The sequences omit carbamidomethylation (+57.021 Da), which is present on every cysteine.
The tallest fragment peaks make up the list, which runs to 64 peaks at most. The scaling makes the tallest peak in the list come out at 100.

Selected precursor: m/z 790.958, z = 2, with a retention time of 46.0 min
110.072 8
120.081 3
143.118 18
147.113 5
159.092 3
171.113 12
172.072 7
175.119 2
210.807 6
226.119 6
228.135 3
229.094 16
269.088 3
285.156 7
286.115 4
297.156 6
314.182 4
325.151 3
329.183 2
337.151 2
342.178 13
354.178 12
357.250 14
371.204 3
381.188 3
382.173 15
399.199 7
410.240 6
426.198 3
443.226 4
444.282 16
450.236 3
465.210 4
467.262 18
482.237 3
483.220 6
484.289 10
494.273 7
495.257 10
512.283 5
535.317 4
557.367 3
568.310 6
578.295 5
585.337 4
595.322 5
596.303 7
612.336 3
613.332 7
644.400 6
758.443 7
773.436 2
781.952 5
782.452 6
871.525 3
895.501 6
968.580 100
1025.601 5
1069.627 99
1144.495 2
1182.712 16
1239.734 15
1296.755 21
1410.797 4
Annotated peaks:
147.11 → y1 +K
357.25 → y3 +PL
444.28 → y4 +S
557.37 → y5 +I
644.40 → y6 +S
758.44 → y7 +N
871.53 → y8 +L
968.58 → y9 +P
1069.63 → y10 +T
535.32 → y10++
1182.71 → y11 +I
1239.73 → y12 +G
1296.76 → y13 +G
1410.80 → y14 +N
171.11 → b2 +GL
285.16 → b3 +N
342.18 → b4 +G
399.20 → b5 +G
512.28 → b6 +I
613.33 → b7 +T
325.15 → b4-NH3
381.19 → b5-H2O
382.17 → b5-NH3
494.27 → b6-H2O
495.26 → b6-NH3
595.32 → b7-H2O
596.30 → b7-NH3
143.12 → a2
314.18 → a4
371.20 → a5
484.29 → a6
585.34 → a7
781.95 → precursor-H2O++
172.07 → int(NG)
228.14 → int(LN)
229.09 → int(NGG)
329.18 → int(GGIT)
612.34 → int(PLNSIS)
782.45 → precursor-H2O++ isotope
Proposed peptide: GLNGGITPLNSISPLK (very strong)
Modifications: none
Molecular formula: C70H121N19O22
Monoisotopic mass: 1579.8934 Da
Bonds covered: 13 of 15
Protein: Cytoplasmic polyadenylation element-binding protein 4 (CPEB4, Q17RY0)
Protein's organism: Homo sapiens
Stretches of unproven order: G1-L2, P14-L15

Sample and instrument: Species of origin: Homo sapiens. Proteins were cut into peptides with trypsin. Frag. method: HCD.